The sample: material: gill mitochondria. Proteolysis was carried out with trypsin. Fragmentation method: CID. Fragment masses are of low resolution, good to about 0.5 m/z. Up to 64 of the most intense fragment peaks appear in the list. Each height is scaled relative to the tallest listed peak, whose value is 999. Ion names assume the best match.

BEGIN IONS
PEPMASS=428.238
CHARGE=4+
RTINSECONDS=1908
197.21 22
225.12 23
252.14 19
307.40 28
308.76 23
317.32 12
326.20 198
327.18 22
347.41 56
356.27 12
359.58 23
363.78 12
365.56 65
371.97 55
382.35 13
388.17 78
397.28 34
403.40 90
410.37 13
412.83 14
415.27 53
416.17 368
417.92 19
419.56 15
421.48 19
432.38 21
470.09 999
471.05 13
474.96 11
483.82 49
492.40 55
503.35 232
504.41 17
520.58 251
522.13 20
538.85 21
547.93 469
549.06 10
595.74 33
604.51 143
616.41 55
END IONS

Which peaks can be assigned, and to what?
432.38	y4
503.35	y5
616.41	y6
483.82	b10^2+
547.93	b11^2+
604.51	b12^2+
403.40	b12^3+
415.27	y4-NH3
504.41	y5 isotope

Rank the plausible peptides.
- AKVTGHLGSDQLADAVK: secure, 98%

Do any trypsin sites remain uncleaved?
n = 1; after K2.